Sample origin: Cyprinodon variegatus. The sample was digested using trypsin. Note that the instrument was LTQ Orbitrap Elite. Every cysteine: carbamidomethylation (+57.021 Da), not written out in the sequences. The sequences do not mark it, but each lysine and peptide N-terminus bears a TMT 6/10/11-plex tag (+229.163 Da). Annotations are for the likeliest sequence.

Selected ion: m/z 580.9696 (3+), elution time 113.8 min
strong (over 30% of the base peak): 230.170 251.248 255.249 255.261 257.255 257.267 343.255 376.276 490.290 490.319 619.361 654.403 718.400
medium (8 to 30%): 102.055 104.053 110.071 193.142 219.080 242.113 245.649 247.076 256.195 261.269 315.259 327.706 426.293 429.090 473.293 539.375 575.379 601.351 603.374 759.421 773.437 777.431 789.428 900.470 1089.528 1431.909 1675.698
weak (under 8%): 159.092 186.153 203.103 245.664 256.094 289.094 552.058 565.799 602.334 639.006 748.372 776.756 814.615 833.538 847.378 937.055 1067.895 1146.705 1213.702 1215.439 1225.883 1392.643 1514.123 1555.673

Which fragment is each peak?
{"b4-CH4SO": 654.403, "cleaved tag": 230.170, "y2": 490.319, "b4": 718.400, "b2": 490.290, "b1": 343.255, "y1": 376.276, "y3": 619.361, "Imm-M": 104.053, "b6-CH4SO": 900.470, "b3": 603.374, "b2-CH4SO": 426.293, "a1": 315.259, "y5": 777.431, "y2-NH3": 473.293, "Imm-E": 102.055, "b3-CH4SO": 539.375, "y3-H2O": 601.351, "y5-H2O": 759.421, "a3": 575.379, "y2(2+)": 245.664, "y3-NH3": 602.334}

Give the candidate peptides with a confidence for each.
LM(ox)LDMDGTENK [99%]

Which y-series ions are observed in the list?
y1, y2, y3 and y5.

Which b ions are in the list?
b1, b2, b3 and b4.

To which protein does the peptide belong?
phosphopyruvate hydratase (A0A3Q2CIT6), residues 93 to 103; number of other genes with the same peptide: 2.

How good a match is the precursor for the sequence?
The m/z calculates to 580.9686, so the error is +1.7 ppm.